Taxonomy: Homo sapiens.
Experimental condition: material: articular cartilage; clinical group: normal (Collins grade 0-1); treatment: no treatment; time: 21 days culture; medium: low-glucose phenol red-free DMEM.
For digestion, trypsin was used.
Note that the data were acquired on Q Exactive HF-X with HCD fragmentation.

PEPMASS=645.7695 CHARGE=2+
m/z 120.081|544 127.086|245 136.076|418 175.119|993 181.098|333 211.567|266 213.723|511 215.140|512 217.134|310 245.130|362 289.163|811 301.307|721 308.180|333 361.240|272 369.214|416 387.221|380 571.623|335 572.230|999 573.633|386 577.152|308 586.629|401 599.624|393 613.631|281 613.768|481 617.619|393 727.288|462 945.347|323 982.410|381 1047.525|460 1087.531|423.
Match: FPTAM[+15.9949]YC[+57.0215]DNR
Est. probability: 0.99
Modified residues: oxidation on M5 and carbamidomethylation on C7 | Precursor error: +5.8 ppm | Matched intensity: 45% | Bond coverage: 6 of 9 | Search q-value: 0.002 | Protein match: Fibromodulin (FMOD, Q06828) | Termini: one end was not made by the enzyme | Order not fixed by the main ion series: A4-M5, Y6-D8
Fragment ions:
572.230,y9^2
175.119,y1
289.163,y2
120.081,immonium F
613.768,prec-CH4SO^2
727.288,y5
136.076,immonium Y
982.410,y8-CH4SO
245.130,b2
945.347,y7
217.134,a2